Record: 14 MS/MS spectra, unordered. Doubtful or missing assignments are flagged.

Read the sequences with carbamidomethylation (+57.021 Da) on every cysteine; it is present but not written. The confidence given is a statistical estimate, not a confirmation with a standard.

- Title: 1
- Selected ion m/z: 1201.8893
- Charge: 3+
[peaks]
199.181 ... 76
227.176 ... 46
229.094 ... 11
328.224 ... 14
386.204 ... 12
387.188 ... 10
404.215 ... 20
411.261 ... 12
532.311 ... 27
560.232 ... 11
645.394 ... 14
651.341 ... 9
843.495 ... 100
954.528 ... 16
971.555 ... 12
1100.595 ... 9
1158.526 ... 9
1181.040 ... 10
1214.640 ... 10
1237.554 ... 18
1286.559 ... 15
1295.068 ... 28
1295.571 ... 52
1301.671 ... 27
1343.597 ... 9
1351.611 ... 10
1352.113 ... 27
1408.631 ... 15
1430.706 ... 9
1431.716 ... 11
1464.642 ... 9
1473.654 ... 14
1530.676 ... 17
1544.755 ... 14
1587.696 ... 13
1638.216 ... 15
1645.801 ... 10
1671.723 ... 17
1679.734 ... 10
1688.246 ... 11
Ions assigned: -
Best hit: no confident match

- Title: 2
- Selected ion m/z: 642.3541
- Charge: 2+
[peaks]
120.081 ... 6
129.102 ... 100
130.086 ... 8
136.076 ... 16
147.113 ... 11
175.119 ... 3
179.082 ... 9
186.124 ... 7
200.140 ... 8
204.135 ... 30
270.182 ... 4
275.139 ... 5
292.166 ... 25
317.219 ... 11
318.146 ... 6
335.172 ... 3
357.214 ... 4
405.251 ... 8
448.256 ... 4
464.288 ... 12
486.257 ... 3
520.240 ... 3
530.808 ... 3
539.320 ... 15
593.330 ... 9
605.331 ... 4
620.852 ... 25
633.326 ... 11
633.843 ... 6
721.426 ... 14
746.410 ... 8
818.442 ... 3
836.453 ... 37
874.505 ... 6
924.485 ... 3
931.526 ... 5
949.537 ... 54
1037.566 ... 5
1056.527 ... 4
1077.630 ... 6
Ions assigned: [(147.113, "y1 +K"), (204.135, "y2 +G"), (317.219, "y3 +L"), (464.288, "y4 +F"), (593.330, "y5 +E"), (721.426, "y6 +K"), (836.453, "y7 +D"), (949.537, "y8 +I"), (1077.630, "y9 +K"), (539.320, "y9++"), (129.102, "y1-H2O"), (130.086, "y1-NH3"), (186.124, "y2-H2O"), (818.442, "y7-H2O"), (931.526, "y8-H2O"), (530.808, "y9-NH3++"), (357.214, "int. KID"), (486.257, "int. IDKE"), (520.240, "int. DKEF"), (120.081, "F immonium"), (136.076, "Y immonium")]
Best hit: [+42.0106]-YKIDKEFLGK as its M+1 isotope, probability 0.99
Matched intensity: 71%

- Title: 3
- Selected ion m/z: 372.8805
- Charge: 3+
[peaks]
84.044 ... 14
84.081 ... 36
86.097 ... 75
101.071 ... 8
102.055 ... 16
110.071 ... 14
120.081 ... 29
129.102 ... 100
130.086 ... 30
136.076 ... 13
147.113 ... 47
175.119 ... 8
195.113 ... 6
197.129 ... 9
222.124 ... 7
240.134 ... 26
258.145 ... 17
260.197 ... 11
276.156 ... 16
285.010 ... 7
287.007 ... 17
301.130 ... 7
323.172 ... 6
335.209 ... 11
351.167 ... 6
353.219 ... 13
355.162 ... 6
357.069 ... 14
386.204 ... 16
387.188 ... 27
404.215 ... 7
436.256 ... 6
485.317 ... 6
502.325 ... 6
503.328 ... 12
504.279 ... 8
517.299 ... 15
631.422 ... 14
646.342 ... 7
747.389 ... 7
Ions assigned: [(147.113, "y1 +K"), (260.197, "y2 +I"), (503.328, "y4 +SR"), (258.145, "b2 +KE"), (386.204, "b3 +Q"), (129.102, "y1-H2O"), (130.086, "y1-NH3"), (485.317, "y4-H2O"), (240.134, "b2-H2O"), (84.044, "E-H2O immonium"), (84.081, "K-NH3 immonium"), (86.097, "L/I immonium"), (101.071, "Q immonium"), (102.055, "E immonium")]
Best hit: KEQLN[+0.9840]SRIK, probability 0.55 / KEQ[+0.9840]LNSRIK, probability 0.25 / KEQLNSRIK as its M+1 isotope, probability 0.10

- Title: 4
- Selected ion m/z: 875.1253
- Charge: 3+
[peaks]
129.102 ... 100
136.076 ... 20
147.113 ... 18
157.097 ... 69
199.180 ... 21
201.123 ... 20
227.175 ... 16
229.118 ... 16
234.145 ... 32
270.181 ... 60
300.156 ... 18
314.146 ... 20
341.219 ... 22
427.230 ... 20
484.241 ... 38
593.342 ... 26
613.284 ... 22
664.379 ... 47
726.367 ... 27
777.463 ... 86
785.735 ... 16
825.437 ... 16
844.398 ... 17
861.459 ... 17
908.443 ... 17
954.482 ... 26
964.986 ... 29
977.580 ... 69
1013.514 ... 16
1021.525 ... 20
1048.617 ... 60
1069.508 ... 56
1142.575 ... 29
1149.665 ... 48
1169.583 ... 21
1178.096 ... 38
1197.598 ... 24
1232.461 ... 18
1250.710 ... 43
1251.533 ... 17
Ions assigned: [(147.113, "y1 +K"), (234.145, "y2 +S"), (484.241, "y4 +SY"), (613.284, "y5 +E"), (726.367, "y6 +I"), (825.437, "y7 +V"), (954.482, "y8 +E"), (1069.508, "y9 +D"), (1197.598, "y10 +K"), (844.398, "y14++"), (908.443, "y15++ +K"), (964.986, "y16++ +L"), (1021.525, "y17++ +I"), (1142.575, "y19++ +NQ"), (1178.096, "y20++ +A"), (785.735, "y20+++"), (129.102, "y1-H2O"), (1169.583, "y20-NH3++"), (314.146, "int. ANQ"), (427.230, "int. IANQ"), (136.076, "Y immonium")]
Best hit: [+42.0106]-IIANQILKNDNFKDEVIESYSK, probability 0.99
Precursor error: -0.0 ppm | Matched intensity: 47%

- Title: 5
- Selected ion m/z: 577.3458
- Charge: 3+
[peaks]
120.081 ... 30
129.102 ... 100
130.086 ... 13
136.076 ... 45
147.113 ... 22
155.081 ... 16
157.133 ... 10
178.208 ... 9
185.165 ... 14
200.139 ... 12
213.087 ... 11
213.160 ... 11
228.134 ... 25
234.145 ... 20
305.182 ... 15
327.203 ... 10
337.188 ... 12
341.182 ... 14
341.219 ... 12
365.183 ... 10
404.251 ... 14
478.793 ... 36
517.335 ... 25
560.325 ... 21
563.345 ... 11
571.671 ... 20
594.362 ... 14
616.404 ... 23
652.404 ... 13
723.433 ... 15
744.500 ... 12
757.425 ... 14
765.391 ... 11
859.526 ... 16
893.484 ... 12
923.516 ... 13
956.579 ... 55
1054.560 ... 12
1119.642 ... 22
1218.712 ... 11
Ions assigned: -
Best hit: no peptide assigned

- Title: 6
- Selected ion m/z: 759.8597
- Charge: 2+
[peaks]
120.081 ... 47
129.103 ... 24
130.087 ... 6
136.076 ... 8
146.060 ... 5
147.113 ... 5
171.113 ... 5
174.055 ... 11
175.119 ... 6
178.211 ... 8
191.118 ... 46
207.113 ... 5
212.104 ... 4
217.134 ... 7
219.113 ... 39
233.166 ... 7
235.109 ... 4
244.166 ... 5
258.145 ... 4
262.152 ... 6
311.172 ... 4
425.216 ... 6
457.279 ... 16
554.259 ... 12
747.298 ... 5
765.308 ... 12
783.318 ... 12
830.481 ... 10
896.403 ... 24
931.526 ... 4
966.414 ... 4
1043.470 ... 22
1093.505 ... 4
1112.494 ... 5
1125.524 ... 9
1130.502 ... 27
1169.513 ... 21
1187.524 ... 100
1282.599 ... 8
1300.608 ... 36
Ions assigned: -
Best hit: no confident match

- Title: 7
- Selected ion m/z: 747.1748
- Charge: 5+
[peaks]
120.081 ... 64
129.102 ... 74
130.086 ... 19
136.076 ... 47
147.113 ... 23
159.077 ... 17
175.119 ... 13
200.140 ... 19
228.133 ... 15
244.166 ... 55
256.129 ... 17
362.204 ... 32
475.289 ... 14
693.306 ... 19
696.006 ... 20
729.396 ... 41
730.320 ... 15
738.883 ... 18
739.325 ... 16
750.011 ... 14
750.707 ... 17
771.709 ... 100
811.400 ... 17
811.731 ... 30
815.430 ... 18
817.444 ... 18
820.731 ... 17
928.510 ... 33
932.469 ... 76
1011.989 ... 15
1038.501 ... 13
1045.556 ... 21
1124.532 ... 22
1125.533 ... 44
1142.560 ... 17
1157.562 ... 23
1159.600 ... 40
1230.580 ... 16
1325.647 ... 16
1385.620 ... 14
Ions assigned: -
Best hit: unidentified

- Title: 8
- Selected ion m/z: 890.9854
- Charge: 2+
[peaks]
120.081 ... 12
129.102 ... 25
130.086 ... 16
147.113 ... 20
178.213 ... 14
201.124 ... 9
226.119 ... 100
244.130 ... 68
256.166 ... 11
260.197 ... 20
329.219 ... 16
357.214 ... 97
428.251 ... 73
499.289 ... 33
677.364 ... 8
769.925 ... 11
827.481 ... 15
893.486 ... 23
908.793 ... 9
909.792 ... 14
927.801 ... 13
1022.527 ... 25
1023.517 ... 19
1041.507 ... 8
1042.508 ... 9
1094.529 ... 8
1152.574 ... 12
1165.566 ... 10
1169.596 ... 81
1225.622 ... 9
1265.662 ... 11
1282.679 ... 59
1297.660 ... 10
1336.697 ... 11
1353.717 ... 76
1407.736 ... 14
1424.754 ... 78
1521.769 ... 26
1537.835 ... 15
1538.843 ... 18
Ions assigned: [(147.113, "y1 +K"), (260.197, "y2 +L"), (893.486, "y7"), (1022.527, "y8 +E"), (1169.596, "y9 +F"), (1282.679, "y10 +L"), (1353.717, "y11 +A"), (677.364, "y11++"), (1424.754, "y12 +A"), (1537.835, "y13 +L"), (129.102, "y1-H2O"), (130.086, "y1-NH3"), (1152.574, "y9-NH3"), (1265.662, "y10-NH3"), (1336.697, "y11-NH3"), (1407.736, "y12-NH3"), (256.166, "int. LAA"), (120.081, "F immonium"), (1023.517, "y8 iso1"), (1538.843, "y13 iso1")]
Best hit: [+42.0106]-SLLAALFENRFSELK as its M+1 isotope, probability 0.99
Matched intensity: 50%

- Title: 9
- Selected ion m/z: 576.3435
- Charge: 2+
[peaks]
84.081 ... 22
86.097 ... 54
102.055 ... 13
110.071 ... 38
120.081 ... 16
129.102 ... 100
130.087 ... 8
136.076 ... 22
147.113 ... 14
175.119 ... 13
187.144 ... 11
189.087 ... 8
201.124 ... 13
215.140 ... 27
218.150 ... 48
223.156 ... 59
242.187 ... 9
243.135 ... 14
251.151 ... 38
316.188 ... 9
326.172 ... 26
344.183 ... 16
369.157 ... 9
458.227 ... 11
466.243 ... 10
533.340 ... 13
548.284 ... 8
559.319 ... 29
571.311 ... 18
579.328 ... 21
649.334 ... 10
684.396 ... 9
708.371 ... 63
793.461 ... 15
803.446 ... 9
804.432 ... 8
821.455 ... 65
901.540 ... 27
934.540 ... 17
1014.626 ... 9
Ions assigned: -
Best hit: no confident match

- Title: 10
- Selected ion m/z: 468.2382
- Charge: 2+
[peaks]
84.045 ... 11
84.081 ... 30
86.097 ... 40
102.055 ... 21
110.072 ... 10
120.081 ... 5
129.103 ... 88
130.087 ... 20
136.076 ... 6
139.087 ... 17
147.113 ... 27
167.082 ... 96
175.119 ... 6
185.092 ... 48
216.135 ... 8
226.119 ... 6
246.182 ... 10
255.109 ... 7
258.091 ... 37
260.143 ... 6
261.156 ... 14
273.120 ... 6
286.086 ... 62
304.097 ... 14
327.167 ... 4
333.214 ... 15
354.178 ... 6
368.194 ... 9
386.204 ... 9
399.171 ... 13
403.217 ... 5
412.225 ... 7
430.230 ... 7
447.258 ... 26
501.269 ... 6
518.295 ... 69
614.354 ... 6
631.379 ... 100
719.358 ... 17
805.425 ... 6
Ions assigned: [(147.113, "y1 +K"), (246.182, "y2 +V"), (333.214, "y3 +S"), (447.258, "y4 +N"), (518.295, "y5 +A"), (631.379, "y6 +L"), (129.103, "y1-H2O"), (130.087, "y1-NH3"), (430.230, "y4-NH3"), (501.269, "y5-NH3"), (614.354, "y6-NH3"), (255.109, "int. ANS-H2O"), (273.120, "int. ANS"), (386.204, "int. LANS"), (84.045, "E-H2O immonium"), (84.081, "K-NH3 immonium"), (86.097, "L/I immonium"), (102.055, "E immonium")]
Best hit: [+42.0106]-EMLANSVK as its M+2 isotope, probability 0.90
Matched intensity: 55% | Protein: Outer surface protein C (ospC, Q44977) | Protein positions: 190-197

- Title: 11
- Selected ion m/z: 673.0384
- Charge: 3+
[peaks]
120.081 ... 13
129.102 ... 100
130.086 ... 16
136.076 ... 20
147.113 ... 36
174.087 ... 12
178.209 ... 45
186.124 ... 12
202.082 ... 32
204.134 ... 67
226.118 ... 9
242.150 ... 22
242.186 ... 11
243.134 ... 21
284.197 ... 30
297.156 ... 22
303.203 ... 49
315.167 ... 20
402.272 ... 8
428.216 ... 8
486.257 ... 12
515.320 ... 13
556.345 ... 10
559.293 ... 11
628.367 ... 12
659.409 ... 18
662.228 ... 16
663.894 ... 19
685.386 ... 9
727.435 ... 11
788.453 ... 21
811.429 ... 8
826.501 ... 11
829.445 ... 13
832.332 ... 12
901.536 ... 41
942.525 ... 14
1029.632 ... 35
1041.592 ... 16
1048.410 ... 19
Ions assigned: -
Best hit: unassigned

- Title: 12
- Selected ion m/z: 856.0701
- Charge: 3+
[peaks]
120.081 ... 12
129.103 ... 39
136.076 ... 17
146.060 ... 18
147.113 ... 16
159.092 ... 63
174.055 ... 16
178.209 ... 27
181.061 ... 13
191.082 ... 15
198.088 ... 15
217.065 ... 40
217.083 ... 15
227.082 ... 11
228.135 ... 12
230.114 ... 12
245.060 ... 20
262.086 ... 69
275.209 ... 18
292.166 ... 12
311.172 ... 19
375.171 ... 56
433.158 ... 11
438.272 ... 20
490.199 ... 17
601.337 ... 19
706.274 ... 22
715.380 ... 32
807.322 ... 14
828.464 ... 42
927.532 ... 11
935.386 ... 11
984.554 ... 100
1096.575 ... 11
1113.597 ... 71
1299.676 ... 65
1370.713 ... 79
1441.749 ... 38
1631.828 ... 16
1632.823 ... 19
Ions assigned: -
Best hit: none found

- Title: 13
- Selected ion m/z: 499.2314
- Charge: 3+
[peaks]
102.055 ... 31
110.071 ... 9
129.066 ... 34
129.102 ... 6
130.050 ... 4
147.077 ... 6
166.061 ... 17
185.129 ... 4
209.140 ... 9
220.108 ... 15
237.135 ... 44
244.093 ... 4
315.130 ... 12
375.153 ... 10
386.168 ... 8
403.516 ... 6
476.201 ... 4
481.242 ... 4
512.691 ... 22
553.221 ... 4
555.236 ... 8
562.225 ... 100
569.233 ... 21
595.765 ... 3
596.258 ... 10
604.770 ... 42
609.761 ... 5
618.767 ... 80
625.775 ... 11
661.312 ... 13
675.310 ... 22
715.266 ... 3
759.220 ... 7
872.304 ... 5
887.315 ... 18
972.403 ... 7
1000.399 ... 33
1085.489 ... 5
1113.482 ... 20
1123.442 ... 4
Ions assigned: -
Best hit: no confident match

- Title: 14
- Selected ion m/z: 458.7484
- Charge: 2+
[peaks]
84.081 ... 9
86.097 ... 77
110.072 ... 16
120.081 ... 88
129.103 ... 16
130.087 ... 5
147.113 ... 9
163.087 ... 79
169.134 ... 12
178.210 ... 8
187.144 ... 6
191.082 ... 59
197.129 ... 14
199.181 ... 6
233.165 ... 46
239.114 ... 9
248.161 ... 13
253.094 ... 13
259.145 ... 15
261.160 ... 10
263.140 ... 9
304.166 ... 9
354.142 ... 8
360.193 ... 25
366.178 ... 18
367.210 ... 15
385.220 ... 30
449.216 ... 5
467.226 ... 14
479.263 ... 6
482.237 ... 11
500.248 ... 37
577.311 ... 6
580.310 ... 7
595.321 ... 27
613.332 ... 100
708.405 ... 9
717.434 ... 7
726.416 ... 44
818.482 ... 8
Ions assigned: [(147.113, "y1 +K"), (248.161, "y2 +T"), (385.220, "y3 +H"), (500.248, "y4 +D"), (613.332, "y5 +I"), (726.416, "y6 +I"), (129.103, "y1-H2O"), (130.087, "y1-NH3"), (367.210, "y3-H2O"), (482.237, "y4-H2O"), (595.321, "y5-H2O"), (708.405, "y6-H2O"), (239.114, "int. HT"), (253.094, "int. DH"), (354.142, "int. DHT"), (366.178, "int. IDH"), (467.226, "int. IDHT"), (479.263, "int. IIDH"), (84.081, "K-NH3 immonium"), (86.097, "L/I immonium"), (110.072, "H immonium"), (120.081, "F immonium")]
Best hit: [+42.0106]-FIIDHTK as its M+1 isotope, probability 0.90
Matched intensity: 64%

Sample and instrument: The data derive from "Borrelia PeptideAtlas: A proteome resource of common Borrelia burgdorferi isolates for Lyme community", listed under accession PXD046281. Organism of origin: Borreliella burgdorferi. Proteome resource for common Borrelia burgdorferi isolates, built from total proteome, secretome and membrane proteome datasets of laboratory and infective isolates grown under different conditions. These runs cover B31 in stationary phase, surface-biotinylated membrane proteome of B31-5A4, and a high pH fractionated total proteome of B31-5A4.